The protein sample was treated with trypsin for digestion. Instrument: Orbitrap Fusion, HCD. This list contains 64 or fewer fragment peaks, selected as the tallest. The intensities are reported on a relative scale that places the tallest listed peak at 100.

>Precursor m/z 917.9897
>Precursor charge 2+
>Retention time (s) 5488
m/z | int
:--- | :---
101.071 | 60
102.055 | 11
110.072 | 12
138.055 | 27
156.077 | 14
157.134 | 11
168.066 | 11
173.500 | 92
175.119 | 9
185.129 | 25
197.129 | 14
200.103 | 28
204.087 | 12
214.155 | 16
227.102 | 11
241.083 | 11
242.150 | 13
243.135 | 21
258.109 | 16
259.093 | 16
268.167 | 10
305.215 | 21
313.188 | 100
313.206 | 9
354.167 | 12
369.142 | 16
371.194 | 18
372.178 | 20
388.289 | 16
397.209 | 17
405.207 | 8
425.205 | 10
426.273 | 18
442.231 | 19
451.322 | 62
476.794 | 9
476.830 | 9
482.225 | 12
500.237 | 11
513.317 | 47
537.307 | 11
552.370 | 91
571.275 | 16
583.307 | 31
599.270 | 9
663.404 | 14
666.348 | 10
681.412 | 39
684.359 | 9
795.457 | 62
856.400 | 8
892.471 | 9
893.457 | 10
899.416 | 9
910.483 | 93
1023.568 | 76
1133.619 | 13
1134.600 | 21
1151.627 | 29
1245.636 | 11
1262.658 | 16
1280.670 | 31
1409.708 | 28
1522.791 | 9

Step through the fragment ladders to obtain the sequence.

The precursor ion (m/z 917.9897, charge 2+) has a neutral mass of 1833.965 Da.

Here is the y series, read from the C-terminus and starting from water plus a proton (19.018):
y1 451.322: +432.304 = K(+304.21)
y2 552.370: +101.048 = T
y3 681.412: +129.042 = E
y4 795.457: +114.045 = N
y5 910.483: +115.026 = D
y6 1023.568: +113.085 = L/I
y7 1151.627: +128.059 = Q
y8 1280.670: +129.043 = E
y9 1409.708: +129.038 = E
y10 1522.791: +113.083 = L/I
Subtract the last y ion from the whole peptide (MH+): 312.18 = residues left unassigned

b ions read from the N-terminal end; the starting point is a proton (1.007):
b2 185.129: +184.122 = possibly A + L/I (order not shown)
b3 313.188: +128.059 = Q
b4 426.273: +113.085 = L/I
b6 684.359: +258.086 = perhaps E + E

Reading, N- to C-terminus: (184.122 Da)QLEEQLDNETK(+304.21) (unresolved stretches are given as masses). Each L may be isoleucine.

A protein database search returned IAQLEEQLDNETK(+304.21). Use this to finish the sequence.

The gap of 184.122 is IA, calculated 184.121.
The peptide's calculated mass is 1833.964 Da.

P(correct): 99%
Fragment annotation: 451.322 -> y1 | 552.370 -> y2 | 681.412 -> y3 | 795.457 -> y4 | 910.483 -> y5 | 1023.568 -> y6 | 1151.627 -> y7 | 1280.670 -> y8 | 1409.708 -> y9 | 1522.791 -> y10 | 185.129 -> b2 | 313.188 -> b3 | 426.273 -> b4 | 684.359 -> b6 | 663.404 -> y3-H2O | 892.471 -> y5-H2O | 893.457 -> y5-NH3 | 1133.619 -> y7-H2O | 1134.600 -> y7-NH3 | 1262.658 -> y8-H2O | 537.307 -> b5-H2O | 666.348 -> b6-H2O | 157.134 -> a2 | 200.103 -> AQ internal | 214.155 -> QL-CO internal | 241.083 -> EE-H2O internal | 242.150 -> QL internal | 243.135 -> LE internal | 258.109 -> EQ internal | 259.093 -> EE internal | 354.167 -> LEE-H2O internal | 371.194 -> QLE internal | 372.178 -> LEE internal | 442.231 -> AQLE internal | 500.237 -> QLEE internal | 101.071 -> imm. Q | 102.055 -> imm. E | 305.215 -> cleaved tag